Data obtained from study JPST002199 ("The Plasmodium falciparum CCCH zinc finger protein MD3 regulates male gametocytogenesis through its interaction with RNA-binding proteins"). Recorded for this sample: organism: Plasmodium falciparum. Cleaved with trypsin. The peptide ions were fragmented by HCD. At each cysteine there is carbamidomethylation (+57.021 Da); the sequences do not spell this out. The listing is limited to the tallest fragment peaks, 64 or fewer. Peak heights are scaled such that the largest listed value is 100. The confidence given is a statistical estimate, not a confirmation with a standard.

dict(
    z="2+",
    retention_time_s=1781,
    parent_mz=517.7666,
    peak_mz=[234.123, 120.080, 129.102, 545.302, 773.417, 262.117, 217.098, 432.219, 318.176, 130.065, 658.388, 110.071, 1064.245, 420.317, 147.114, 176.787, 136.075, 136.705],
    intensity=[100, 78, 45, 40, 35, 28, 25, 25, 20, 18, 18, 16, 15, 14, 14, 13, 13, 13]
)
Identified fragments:
m/z 147.11: y1
m/z 318.18: y3
m/z 432.22: y4
m/z 545.30: y5
m/z 658.39: y6
m/z 773.42: y7
m/z 262.12: b2
m/z 129.10: y1-H2O
m/z 234.12: a2
m/z 120.08: immonium F
Call: NFDILNGNK
Match probability: 0.99
Runners-up: none in contention
PTMs: none | Intensity explained: 76% | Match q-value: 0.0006 | Neutral mass: 1033.519 Da